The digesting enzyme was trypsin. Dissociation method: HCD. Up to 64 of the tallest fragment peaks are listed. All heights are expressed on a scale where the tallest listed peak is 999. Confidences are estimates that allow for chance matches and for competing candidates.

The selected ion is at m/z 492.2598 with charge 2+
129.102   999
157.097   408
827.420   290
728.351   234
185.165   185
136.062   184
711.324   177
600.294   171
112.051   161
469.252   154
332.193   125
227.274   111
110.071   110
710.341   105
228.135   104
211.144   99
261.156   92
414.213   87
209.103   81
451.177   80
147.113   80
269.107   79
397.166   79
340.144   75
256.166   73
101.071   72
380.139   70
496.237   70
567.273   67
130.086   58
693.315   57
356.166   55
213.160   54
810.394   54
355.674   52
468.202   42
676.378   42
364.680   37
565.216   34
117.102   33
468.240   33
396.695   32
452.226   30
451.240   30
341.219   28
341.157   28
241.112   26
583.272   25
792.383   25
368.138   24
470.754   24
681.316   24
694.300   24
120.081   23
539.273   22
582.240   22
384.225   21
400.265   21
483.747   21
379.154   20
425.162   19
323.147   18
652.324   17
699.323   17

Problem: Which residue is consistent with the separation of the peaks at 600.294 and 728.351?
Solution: For a gap of 128.057, the match is glutamine (Q), with residue mass 128.059.

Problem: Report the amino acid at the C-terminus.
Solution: Lysine [K].

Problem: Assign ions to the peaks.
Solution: 147.113 = y1, 261.156 = y2, 332.193 = y3, 469.252 = y4, 600.294 = y5, 728.351 = y6, 364.680 = y6++, 827.420 = y7, 414.213 = y7++, 157.097 = b1, 256.166 = b2, 384.225 = b3, 652.324 = b5, 130.086 = y1-NH3, 451.240 = y4-H2O, 452.226 = y4-NH3, 583.272 = y5-NH3, 711.324 = y6-NH3, 356.166 = y6-NH3++, 810.394 = y7-NH3, 129.102 = a1, 483.747 = parent-NH3++, 209.103 = internal HA, 228.135 = internal VQ, 241.112 = internal MH-CO, 269.107 = internal MH, 323.147 = internal HAN, 340.144 = internal MHA, 397.166 = internal QMH, 468.202 = internal QMHA, 496.237 = internal VQMH, 101.071 = immonium Q, 110.071 = immonium H

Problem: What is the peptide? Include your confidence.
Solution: (carb)-IVQMHANK
Match confidence: very likely

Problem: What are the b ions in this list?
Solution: b1, b2, b3 and b5.